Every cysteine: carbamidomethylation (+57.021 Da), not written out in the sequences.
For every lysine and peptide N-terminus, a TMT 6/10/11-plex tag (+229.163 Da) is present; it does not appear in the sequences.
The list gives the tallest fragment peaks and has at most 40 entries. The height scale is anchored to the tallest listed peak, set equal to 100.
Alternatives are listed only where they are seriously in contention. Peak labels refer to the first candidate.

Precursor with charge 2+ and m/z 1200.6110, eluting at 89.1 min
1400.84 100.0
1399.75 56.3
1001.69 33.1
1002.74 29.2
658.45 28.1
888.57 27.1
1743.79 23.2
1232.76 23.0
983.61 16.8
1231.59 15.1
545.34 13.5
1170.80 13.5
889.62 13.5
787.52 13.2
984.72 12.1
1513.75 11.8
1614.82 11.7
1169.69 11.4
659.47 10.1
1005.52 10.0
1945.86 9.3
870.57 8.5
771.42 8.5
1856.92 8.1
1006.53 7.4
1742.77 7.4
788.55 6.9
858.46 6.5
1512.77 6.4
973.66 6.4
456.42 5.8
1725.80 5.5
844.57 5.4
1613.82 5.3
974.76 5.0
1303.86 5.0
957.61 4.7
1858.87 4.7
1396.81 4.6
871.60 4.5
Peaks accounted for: 456.42: b2, 545.34: y5, 658.45: b4, 659.47: b4 M+1, 771.42: y7, 787.52: b5, 788.55: b5 M+1, 858.46: y8, 870.57: b6-H2O, 871.60: b6-H2O M+1, 888.57: b6, 889.62: b6 M+1, 973.66: a7, 983.61: b7-H2O, 984.72: b7-H2O M+1, 1001.69: b7, 1005.52: y9, 1006.53: y9 M+1, 1169.69: b9, 1231.59: y11, 1399.75: y13, 1512.77: y14, 1613.82: y15, 1725.80: y16-NH3, 1742.77: y16
Top candidate: ILSDETLPAPEFSPEPESGR [0.99]
Modifications: only the fixed ones
Chemical formula: C103[13C]4H167N24[15N]O37
Source protein: Alpha-1B-glycoprotein (A1BG, P04217)
Residues: 300-319
Species: Homo sapiens
Observed mass: 2399.207 Da
Specificity: one end was not made by the enzyme

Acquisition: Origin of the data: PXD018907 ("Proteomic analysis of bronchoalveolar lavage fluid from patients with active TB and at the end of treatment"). The biological material was derived from Homo sapiens. Exploratory study of the host proteome in bronchoalveolar lavage fluid supernatant from tuberculosis patients, comparing active pretreatment TB cases with clinically cured patients at the end of standard 6-month therapy (one of whom later relapsed). All ten patient samples were multiplexed in a single TMT 10-plex set and fractionated into 10 fractions before LC-MS. Recorded for this sample: material: bronchoalveolar lavage fluid supernatant; mixed groups: active TB pretreatment and end of treatment in one TMT set; extract: albumin and IgG depleted, C18 StageTip fractionated peptides; fraction: fraction 3. Proteins were subjected to digestion with trypsin. Fragmentation: CID; instrument: Orbitrap Fusion Lumos. Expect fragment mass errors of up to 0.5 m/z.